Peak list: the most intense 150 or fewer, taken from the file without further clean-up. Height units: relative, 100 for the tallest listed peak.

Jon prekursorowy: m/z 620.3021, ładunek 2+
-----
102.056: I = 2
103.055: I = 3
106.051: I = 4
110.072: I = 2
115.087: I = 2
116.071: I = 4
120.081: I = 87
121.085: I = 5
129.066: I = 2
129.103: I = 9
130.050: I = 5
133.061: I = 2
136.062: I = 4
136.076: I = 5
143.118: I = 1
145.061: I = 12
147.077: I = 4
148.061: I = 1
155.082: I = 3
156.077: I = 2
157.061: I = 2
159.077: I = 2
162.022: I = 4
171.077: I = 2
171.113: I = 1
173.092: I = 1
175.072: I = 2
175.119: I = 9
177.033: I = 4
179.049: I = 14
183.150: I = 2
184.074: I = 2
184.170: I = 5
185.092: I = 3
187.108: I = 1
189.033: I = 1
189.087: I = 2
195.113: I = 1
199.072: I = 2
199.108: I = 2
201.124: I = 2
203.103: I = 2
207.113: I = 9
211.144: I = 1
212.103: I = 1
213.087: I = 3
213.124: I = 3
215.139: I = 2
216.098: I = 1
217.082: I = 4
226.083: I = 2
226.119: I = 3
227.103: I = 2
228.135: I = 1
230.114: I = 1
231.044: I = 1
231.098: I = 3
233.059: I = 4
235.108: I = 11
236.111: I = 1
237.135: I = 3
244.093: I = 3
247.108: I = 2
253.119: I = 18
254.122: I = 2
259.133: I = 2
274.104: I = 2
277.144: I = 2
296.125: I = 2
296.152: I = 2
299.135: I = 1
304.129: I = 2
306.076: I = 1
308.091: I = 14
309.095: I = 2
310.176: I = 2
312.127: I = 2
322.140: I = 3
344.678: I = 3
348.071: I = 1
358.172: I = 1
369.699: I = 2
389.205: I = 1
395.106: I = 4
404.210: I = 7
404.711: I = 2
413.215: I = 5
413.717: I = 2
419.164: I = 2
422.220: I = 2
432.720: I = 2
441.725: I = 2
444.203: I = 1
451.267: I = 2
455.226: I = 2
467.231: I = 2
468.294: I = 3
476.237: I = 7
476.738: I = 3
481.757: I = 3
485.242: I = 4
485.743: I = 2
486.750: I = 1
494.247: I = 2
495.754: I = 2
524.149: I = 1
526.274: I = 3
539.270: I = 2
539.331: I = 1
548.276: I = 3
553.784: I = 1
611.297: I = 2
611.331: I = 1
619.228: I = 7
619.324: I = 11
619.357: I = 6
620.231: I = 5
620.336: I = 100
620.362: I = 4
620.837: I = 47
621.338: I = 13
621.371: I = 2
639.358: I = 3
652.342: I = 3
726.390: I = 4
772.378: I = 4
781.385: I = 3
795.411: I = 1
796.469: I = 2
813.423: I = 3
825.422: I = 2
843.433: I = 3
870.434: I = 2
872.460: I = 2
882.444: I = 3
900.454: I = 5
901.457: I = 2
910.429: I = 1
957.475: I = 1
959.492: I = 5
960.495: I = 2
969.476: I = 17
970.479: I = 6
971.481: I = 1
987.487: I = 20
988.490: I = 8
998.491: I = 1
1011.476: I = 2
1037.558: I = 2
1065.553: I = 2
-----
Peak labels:
m/z 106.05: y1
m/z 120.08: imm F
m/z 121.09: imm F 13C
m/z 129.07: int(GA)
m/z 145.06: b2
m/z 147.08: int(SS-CO)
m/z 155.08: int(GP)
m/z 157.06: int(SS-H2O)
m/z 175.07: int(SS)
m/z 201.12: int(IS)
m/z 212.10: int(GPG)
m/z 226.12: int(PGA)
m/z 235.11: y2-H2O
m/z 236.11: y2-H2O 13C
m/z 253.12: y2
m/z 254.12: y2 13C
m/z 299.14: b4
m/z 322.14: y3-H2O
m/z 441.73: b10-H2O++
m/z 485.24: b11-H2O++
m/z 485.74: b11-H2O++ 13C
m/z 494.25: b11++
m/z 526.27: b6
m/z 539.27: y11-H2O++
m/z 548.28: y11++
m/z 611.30: precursor-H2O++
m/z 639.36: b7
m/z 726.39: b8
m/z 795.41: b9-H2O
m/z 813.42: b9
m/z 870.43: y8
m/z 872.46: a10
m/z 882.44: b10-H2O
m/z 900.45: b10
m/z 901.46: b10 13C
m/z 959.49: a11
m/z 960.50: a11 13C
m/z 969.48: b11-H2O
m/z 970.48: b11-H2O 13C
m/z 971.48: b11-H2O 13C2
m/z 987.49: b11
m/z 988.49: b11 13C
m/z 998.49: y10
First choice: SGPGARISSSSFS (confident)
Chemical formula: C51H82N16O20 | Matched intensity: 36% | Bond coverage: 11 of 12 | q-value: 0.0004 | From protein: Keratin, type II cytoskeletal 8 (Krt8, P11679) | Organism: Mus musculus | Residues the ladder does not order: S1-G2

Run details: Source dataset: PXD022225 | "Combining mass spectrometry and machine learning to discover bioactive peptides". The biological material was derived from Mus musculus. The peptides were not produced by a protease digestion step. Frag. method: HCD.